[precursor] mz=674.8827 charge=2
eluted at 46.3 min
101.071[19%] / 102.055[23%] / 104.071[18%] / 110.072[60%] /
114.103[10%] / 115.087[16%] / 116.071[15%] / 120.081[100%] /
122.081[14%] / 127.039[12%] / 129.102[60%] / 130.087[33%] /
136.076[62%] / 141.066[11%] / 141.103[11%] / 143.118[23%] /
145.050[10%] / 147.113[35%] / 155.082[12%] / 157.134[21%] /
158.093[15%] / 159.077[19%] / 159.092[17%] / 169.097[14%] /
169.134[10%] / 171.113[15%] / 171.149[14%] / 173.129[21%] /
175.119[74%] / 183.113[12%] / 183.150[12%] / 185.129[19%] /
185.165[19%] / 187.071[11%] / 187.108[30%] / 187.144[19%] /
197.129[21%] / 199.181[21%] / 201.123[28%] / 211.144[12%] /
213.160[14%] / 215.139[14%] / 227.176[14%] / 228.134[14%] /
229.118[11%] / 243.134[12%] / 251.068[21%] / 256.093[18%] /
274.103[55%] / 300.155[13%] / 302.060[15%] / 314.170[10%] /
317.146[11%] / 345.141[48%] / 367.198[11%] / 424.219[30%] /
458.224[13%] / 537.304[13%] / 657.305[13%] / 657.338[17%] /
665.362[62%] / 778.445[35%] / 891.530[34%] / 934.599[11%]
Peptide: ASDAILLGAIGGYK 0.99
PTMs: none | Molecular formula: C61H101N15O19 | Calculated monoisotopic mass: 1347.7398 Da | Precursor error: +8.2 ppm | Cleavages seen: 10 of 13 | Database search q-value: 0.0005 | Stretches of unproven order: A1-S2, G8-A9, G12-Y13
Annotation: 147.113 y1 | 367.198 y3 | 424.219 y4 | 537.304 y5 | 665.362 y7 | 778.445 y8 | 891.530 y9 | 159.077 b2 | 274.103 b3 | 345.141 b4 | 458.224 b5 | 129.102 y1-18 | 130.087 y1-17 | 141.066 b2-18 | 256.093 b3-18 | 317.146 a4 | 228.134 int IGG | 300.155 int DAI | 136.076 imm. Y

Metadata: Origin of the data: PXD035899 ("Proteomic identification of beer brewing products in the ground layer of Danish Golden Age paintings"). Peptides were generated by digestion with trypsin. Measured on Q Exactive HF (HCD).